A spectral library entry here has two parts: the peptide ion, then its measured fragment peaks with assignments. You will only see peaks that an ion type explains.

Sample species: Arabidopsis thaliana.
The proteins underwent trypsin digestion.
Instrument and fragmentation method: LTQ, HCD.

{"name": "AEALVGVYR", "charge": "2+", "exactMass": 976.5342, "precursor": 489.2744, "m_z": [136.075, 158.093, 173.092, 175.118, 201.087, 272.123, 494.271, 593.336, 777.459], "rel": [0.46, 0.25, 0.36, 1.00, 0.62, 0.40, 0.41, 0.40, 0.36], "annotation": ["imm. Y", "y1-NH3", "a2", "y1", "b2", "b3", "y4", "y5", "y7"]}
Confidence: near certain

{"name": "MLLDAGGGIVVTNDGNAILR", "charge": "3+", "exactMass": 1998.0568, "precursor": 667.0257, "m_z": [104.053, 173.129, 175.119, 201.123, 216.098, 217.137, 245.132, 288.202, 401.286, 472.325, 643.388, 715.344, 758.416, 828.426, 872.458, 956.480, 973.505, 1055.547, 1072.572, 1171.643], "rel": [0.19, 0.27, 0.51, 0.34, 0.18, 1.00, 0.60, 0.26, 0.17, 0.19, 0.83, 0.48, 0.49, 0.33, 0.67, 0.20, 0.98, 0.17, 0.47, 0.19], "annotation": ["imm. M", "int. VT-CO", "y1", "int. VT", "int. TN", "a2", "b2", "y2", "y3", "y4", "y6", "b8", "y7", "b9", "y8", "y9-NH3", "y9", "y10-NH3", "y10", "y11"]}
Confidence: near certain